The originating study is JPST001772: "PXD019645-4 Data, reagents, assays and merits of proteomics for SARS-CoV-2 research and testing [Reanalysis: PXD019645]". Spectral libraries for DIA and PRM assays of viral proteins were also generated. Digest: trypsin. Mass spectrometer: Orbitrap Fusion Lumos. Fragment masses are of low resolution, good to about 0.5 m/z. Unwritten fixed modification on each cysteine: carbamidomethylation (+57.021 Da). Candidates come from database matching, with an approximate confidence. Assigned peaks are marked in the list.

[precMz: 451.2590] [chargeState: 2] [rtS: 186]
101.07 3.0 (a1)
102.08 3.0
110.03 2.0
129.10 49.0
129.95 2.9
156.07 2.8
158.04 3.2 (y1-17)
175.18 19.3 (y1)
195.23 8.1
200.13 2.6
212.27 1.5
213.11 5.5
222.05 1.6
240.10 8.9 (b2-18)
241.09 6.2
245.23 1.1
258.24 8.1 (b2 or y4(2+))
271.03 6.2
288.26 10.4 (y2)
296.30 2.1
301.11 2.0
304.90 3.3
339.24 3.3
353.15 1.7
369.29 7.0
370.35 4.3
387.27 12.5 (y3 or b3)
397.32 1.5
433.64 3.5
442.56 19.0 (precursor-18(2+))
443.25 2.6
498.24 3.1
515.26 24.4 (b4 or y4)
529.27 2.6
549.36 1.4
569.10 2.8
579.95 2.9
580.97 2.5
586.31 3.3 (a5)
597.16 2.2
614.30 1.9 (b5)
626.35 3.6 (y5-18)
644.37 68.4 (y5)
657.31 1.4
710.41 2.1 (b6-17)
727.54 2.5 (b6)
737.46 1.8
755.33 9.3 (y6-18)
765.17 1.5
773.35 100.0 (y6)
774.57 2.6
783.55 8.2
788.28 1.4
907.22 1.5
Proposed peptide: KEEQVLR - 0.99
PTMs: none
Theoretical neutral mass: 900.5029 Da
Error: +0.6 ppm
Backbone bonds with an ion: 4 of 6
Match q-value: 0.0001
Order not shown by the fragments: E3-V5